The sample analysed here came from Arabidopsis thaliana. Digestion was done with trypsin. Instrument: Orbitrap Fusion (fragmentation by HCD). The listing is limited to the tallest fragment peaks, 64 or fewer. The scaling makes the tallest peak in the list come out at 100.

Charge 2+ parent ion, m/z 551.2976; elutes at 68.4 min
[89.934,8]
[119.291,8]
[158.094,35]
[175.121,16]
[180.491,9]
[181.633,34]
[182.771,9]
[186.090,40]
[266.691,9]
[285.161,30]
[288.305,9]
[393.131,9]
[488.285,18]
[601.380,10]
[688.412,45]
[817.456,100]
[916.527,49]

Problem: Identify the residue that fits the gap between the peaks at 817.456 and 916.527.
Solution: With a residue mass of 99.068, valine (V) matches the gap of 99.071.

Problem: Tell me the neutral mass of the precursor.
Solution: Using (m/z − 1.00728) × 2, the mass is 1100.581 Da.

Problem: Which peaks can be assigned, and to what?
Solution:
  175.121 y1 +R
  488.285 y4 +LAE
  601.380 y5 +I
  688.412 y6 +S
  817.456 y7 +E
  916.527 y8 +V
  186.090 b2 +NA
  285.161 b3 +V
  158.094 a2

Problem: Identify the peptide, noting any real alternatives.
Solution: NAVESILAER
Est. probability: 0.99
Also possible: none